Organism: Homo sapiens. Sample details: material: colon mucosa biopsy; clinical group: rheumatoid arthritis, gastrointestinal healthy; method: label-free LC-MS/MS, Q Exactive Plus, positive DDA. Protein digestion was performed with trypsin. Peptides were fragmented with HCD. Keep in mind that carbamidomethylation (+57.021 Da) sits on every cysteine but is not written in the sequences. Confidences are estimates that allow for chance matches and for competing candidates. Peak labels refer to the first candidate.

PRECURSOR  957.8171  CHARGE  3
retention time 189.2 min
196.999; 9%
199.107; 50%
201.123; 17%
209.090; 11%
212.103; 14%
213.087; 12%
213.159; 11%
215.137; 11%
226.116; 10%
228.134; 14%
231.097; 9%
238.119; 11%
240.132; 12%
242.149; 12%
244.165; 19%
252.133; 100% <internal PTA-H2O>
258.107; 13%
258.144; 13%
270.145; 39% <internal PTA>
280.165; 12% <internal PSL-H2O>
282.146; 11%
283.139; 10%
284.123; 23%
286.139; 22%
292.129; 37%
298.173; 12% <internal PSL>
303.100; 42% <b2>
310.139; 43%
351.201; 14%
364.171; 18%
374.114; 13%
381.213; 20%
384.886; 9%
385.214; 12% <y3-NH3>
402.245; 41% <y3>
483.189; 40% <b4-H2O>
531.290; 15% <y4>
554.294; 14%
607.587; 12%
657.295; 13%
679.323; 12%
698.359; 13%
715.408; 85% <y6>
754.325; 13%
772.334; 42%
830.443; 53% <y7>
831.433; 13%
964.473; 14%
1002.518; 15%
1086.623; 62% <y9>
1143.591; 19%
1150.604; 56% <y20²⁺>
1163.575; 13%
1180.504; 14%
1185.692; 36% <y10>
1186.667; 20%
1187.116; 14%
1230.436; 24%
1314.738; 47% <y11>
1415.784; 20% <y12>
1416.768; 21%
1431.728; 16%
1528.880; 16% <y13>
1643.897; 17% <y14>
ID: (ac)-MEPTAPSLTEEDLTEVKKDALENLR
Estimated probability: 0.99
Monoisotopic mass: 2870.4219 Da
Mass error: +2.6 ppm
Matched intensity: 48%
Protein's organism: Homo sapiens
Measured neutral mass: 2870.429 Da
Order not fixed by the main ion series: M1-E2, P3-A5, P6-E11, A20-L21, N23-R25